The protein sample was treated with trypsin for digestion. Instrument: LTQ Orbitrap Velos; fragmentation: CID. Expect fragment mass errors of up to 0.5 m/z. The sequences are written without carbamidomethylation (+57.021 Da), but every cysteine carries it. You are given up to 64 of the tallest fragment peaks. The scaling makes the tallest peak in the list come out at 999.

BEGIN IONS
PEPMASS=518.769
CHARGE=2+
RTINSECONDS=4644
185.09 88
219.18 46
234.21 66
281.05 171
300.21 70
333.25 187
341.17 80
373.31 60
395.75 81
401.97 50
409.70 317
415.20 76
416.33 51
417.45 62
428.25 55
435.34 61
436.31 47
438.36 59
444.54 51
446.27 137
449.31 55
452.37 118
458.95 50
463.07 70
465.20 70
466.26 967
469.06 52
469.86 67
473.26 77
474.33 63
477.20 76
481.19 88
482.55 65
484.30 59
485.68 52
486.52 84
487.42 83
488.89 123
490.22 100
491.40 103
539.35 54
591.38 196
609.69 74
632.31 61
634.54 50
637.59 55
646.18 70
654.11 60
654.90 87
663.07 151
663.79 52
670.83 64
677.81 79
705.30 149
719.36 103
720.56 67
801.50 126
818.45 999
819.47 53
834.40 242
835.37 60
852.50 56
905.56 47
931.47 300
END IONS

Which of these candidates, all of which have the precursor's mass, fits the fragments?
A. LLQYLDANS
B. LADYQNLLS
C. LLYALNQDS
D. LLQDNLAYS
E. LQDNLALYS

Candidate B.

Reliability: near certain, 99%
Peak identities: {"818.45": "b7", "931.47": "b8", "834.40": "y7-H2O", "591.38": "b5", "705.30": "b6", "446.27": "y4", "719.36": "y6-H2O", "185.09": "b2", "300.21": "b3", "852.50": "y7", "428.25": "y4-H2O", "819.47": "b7 13C", "219.18": "y2"}